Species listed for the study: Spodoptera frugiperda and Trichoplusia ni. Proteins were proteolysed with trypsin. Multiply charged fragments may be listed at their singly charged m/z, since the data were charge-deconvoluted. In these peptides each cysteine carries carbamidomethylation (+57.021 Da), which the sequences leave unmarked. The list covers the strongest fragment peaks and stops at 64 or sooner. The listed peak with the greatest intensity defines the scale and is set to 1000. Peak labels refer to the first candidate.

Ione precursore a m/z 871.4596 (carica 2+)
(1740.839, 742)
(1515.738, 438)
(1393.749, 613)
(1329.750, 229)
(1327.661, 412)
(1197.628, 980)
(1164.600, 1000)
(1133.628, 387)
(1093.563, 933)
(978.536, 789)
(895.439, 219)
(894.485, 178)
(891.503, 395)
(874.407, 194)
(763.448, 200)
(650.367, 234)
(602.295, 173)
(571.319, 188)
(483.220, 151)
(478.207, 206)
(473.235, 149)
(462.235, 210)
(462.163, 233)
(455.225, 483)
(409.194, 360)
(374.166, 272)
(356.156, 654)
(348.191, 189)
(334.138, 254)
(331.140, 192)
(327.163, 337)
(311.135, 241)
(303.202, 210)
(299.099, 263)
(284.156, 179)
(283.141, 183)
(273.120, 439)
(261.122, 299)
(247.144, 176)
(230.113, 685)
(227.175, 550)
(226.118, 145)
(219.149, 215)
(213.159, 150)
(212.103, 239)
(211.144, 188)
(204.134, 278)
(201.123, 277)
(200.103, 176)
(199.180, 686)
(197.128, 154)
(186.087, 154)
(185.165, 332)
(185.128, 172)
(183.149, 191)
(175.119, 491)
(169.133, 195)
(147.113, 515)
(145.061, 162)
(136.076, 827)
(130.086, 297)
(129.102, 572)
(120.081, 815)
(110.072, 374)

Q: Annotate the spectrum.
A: immonium Y at 136.076, y(1) at 175.119, a(2) at 199.180, b(2) at 227.175, internal-AINY at 462.235, y(5) at 650.367, y(6) at 763.448, y(8) at 891.503, y(9) at 978.536, y(10) at 1093.563, y(11) at 1164.600, y(12) at 1327.661, y(14) at 1515.738

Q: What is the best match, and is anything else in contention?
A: ILSTYADSGAINYVVR
Chance of being right: 99%

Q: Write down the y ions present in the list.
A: y1, y5, y6, y8, y9, y10, y11, y12 and y14.

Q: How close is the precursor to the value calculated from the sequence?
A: Referenced to the computed m/z of 871.4596, the error is 0.0 ppm.

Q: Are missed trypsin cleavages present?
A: No missed cleavages.

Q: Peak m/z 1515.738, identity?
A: Assignment for m/z 1515.738: y(14), i.e. the last 14 residues (STYADSGAINYVVR), charge 1+.